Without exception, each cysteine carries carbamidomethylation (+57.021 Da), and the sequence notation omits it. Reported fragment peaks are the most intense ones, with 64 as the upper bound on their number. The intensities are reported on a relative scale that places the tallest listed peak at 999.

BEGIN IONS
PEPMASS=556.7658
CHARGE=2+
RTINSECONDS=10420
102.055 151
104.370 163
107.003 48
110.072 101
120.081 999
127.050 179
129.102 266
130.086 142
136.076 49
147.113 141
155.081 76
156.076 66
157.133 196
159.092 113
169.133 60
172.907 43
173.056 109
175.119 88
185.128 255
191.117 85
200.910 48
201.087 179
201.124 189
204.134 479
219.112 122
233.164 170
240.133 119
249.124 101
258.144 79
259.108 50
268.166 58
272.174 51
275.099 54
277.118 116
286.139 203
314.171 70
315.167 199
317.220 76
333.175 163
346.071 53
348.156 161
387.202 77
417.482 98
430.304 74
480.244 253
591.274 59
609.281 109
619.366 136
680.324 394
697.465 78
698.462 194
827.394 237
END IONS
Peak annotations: 147.113 = y1 | 204.134 = y2 | 333.175 = y3 | 480.244 = y4 | 609.281 = y5 | 680.324 = y6 | 827.394 = y7 | 173.056 = b2 | 286.139 = b3 | 129.102 = y1-H2O | 130.086 = y1-NH3 | 315.167 = y3-H2O | 591.274 = y5-H2O | 258.144 = a3 | 191.117 = int FA-CO | 201.087 = int AE | 219.112 = int FA | 249.124 = int EF-CO | 259.108 = int EF-H2O | 277.118 = int EF | 348.156 = int FAE | 102.055 = E immonium | 120.081 = F immonium
Peptide: GDLFAEFEGK - 0.99
PTMs: none; Precursor error: -1.4 ppm; Bonds covered: 8 of 9; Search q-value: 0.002; Organism: Bordetella bronchiseptica; Precursor neutral mass: 1111.517 Da; Order not shown by the fragments: G1-D2

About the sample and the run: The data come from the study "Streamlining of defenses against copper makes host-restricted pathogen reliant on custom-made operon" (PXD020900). Sample: Bordetella bronchiseptica. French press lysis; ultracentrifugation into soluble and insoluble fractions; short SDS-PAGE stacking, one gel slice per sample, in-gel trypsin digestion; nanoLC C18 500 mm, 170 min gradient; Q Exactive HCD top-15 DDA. Experimental condition: material: cells; medium: Stainer-Scholte medium. The protease used was trypsin. The spectra were recorded on Q Exactive.